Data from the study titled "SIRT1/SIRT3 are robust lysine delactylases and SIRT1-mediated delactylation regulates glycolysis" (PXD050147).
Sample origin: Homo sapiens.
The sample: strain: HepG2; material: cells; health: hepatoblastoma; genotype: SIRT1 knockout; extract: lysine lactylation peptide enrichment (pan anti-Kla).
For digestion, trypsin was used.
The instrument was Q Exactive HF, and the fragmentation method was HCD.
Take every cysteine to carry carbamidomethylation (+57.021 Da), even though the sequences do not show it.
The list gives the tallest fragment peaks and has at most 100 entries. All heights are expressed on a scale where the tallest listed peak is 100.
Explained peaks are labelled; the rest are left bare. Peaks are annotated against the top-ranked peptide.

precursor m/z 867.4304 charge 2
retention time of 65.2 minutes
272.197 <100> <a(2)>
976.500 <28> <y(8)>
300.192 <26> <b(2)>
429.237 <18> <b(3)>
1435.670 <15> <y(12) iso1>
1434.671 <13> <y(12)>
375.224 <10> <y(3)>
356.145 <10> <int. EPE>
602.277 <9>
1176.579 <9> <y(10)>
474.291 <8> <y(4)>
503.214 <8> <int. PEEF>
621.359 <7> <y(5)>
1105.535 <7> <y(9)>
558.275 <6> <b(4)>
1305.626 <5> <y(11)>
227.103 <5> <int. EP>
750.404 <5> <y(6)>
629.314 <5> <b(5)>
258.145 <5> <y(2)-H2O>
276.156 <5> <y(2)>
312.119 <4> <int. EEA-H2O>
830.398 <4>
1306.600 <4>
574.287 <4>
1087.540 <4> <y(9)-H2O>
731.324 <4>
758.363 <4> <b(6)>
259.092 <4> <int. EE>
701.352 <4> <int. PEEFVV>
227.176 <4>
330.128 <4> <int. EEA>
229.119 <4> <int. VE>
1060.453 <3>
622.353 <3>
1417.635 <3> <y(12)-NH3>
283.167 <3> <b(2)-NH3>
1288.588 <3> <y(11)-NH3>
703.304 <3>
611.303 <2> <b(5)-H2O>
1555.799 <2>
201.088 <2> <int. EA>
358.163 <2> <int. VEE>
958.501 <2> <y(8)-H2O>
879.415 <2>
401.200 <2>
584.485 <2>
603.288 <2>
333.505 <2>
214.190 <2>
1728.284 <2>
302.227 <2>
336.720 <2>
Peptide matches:
  K(lac)VEEAEPEEFVVEK | 75%
Neutral mass: 1732.846 Da